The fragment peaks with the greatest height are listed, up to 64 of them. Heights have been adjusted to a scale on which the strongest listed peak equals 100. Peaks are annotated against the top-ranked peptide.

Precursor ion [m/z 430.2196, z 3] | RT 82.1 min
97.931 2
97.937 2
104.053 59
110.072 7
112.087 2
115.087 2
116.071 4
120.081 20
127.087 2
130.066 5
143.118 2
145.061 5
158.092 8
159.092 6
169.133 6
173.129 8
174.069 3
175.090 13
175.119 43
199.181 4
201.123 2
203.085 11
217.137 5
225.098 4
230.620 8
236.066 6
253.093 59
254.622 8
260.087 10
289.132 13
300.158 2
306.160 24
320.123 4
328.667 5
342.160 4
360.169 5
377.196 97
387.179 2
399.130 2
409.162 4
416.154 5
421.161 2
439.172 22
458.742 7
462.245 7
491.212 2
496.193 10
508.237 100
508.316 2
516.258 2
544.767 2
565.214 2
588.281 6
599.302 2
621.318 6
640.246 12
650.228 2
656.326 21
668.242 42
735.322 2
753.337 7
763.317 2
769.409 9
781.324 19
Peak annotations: y1 175.119; y3 462.245; y4 599.302; y4²⁺ 300.158; y5 656.326; y5²⁺ 328.667; y6 769.409; y7²⁺ 458.742; y8²⁺ 516.258; y9²⁺ 544.767; y10²⁺ 588.281; b2 201.123; y1-NH3 158.092; a2 173.129; int SGD 260.087; int GDF 320.123; immonium H 110.072; immonium R-NH3 112.087; immonium F 120.081; immonium W 159.092
Putative IDs:
1) LSGDFLGHWTR: 99%
Mods: none
Intensity explained: 22%
Bonds covered: 9 of 10
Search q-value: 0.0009
From protein: Enoyl-CoA hydratase, mitochondrial (NEMVEDRAFT_v1g108550, A7S886)
Location: 80-90
Taxon: Nematostella vectensis
Precursor neutral mass: 1287.637 Da
Specificity: one end was not made by the enzyme
Order not shown by the fragments: W9-T10

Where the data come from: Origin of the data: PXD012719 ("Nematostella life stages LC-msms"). Sample species: Nematostella vectensis. Cleavage enzyme: trypsin. Instrument used: Q Exactive. Fragmentation used: HCD.